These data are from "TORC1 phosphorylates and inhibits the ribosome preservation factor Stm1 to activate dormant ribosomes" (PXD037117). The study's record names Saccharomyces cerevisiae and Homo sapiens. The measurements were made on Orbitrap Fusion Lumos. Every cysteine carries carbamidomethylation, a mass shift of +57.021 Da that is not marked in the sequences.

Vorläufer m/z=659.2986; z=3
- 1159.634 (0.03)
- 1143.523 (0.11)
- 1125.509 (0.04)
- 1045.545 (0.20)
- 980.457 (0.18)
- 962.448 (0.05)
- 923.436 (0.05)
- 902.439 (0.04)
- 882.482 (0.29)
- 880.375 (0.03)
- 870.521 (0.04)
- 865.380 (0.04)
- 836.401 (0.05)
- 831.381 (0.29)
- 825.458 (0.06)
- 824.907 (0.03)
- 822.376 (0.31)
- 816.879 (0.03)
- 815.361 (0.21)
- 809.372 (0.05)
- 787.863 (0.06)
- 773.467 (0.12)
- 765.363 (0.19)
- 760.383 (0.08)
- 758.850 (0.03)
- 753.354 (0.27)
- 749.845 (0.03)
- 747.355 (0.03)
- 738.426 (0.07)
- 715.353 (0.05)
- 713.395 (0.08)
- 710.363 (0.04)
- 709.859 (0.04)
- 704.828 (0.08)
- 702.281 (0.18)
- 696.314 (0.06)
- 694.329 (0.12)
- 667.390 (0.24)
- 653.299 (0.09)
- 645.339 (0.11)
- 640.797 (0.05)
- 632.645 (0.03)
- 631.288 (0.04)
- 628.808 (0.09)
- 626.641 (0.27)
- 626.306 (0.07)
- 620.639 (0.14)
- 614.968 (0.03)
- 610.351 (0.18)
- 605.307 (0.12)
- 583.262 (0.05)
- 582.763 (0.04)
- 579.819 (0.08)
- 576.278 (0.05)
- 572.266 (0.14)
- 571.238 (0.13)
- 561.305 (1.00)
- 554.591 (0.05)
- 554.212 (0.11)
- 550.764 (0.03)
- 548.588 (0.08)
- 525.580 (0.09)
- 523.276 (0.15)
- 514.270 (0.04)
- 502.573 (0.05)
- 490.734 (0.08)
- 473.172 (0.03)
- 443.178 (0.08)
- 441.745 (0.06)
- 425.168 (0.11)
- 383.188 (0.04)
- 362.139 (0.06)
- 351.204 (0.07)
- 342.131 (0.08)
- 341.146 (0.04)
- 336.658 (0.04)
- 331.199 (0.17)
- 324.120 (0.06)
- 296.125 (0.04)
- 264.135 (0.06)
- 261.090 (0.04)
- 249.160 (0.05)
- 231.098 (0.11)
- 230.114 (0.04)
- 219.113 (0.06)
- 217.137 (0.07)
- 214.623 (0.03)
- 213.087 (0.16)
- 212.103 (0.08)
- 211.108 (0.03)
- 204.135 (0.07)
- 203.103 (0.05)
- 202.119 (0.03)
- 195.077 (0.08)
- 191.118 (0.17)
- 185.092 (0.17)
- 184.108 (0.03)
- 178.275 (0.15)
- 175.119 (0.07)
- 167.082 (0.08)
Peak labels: y3 +PSK (331.20), y6 +PRT[Phospho] (765.36), y6(2+) (383.19), y7 +A (836.40), y8 +S (923.44), y9 +G (980.46), y9(2+) (490.73), y10 +Y (1143.52), y10(2+) (572.27), y11(2+) +L (628.81), y12(2+) +M (694.33), y13(2+) +E (758.85), y14(2+) +T (809.37), b2 +QT (230.11), y6-98 (667.39), y6-18 (747.36), y7-98 (738.43), y8-98 (825.46), y9-98 (882.48), y9-18 (962.45), y9-98(2+) (441.75), y10-98 (1045.55), y10-18 (1125.51), y10-98(2+) (523.28), y11-98(2+) (579.82), y12-98(2+) (645.34), y13-98(2+) (709.86), y13-18(2+) (749.85), y14-98(2+) (760.38), y15-98(2+) (824.91), y15-17(2+) (865.38), b2-18 (212.10), b2-17 (213.09), b3-18 (341.15), b3-17 (342.13), b4-17 (443.18), b5-18 (571.24), b6-18 (702.28), b7-18 (815.36), a2 (202.12), prec-98(3+) (626.64), prec-18(3+) (653.30), int. PS-18 (167.08), int. PS (185.09), int. TE-28 (203.10), int. TE (231.10), int. EM (261.09), int. TEM (362.14), y13-98(2+) M+1 (710.36)
Match: QTETEMLYGSAPRT[Phospho]PSK
Estimated probability: 80%
Next best: QTETEMLYGSAPRTPS[Phospho]K, 15%
Too few site-determining ions to place the modification firmly.
Measured neutral mass: 1974.874 Da